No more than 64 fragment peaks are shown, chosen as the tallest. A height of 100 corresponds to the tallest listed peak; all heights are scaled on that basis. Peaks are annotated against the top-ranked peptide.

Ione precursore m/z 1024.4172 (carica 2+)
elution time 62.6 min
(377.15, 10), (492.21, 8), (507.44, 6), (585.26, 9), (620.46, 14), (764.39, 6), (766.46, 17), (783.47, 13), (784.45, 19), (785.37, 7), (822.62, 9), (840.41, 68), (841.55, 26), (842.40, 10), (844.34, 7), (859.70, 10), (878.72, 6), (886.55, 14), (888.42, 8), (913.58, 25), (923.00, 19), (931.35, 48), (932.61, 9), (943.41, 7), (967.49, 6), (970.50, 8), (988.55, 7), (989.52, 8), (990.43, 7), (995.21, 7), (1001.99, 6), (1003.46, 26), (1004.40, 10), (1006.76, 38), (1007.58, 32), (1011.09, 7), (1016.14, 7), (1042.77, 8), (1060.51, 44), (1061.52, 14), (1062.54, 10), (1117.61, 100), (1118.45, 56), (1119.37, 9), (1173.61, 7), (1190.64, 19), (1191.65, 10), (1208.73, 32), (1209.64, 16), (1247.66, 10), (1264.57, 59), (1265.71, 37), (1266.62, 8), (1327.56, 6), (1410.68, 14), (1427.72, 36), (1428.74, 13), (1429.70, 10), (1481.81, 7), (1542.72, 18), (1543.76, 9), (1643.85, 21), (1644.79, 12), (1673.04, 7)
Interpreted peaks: 492.21 is y4; 620.46 is y5 +Q; 783.47 is y6 +Y; 840.41 is y7 +G; 1003.46 is y8 +Y; 1060.51 is y9 +G; 1117.61 is y10 +G; 1264.57 is y11 +F; 1427.72 is y12 +Y; 1542.72 is y13 +D; 1643.85 is y14 +T; 822.62 is y14++; 784.45 is b7; 931.35 is b8 +F; 988.55 is b9 +G; 1208.73 is b11 +GY; 913.58 is b8-H2O; 970.50 is b9-H2O; 1190.64 is b11-H2O; 377.15 is y3 or a4; 766.46 is b7-H2O or y6-NH3; 1247.66 is b12-H2O or y11-NH3; 1410.68 is b13-H2O or y12-NH3; 785.37 is b7 iso1; 841.55 is y7 iso1; 1004.40 is y8 iso1; 1061.52 is y9 iso1; 1118.45 is y10 iso1; 1191.65 is b11-H2O iso1; 1209.64 is b11 iso1; 1543.76 is y13 iso1; 1644.79 is y14 iso1
First choice: GFAETDYFGGYGYQDSDR, 99%
PTMs: none
Chemical formula: C91H118N22O33
Calculated mass: 2046.8232 Da
Cleavages seen: 11 of 17
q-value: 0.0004
Organism: Butyrivibrio fibrisolvens
Order not shown by the fragments: G1-E4, D15-R18

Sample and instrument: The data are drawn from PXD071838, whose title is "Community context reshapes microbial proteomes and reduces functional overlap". The protease here was trypsin. Note that fragmentation was by CID. Fragment masses are of low resolution, good to about 0.5 m/z.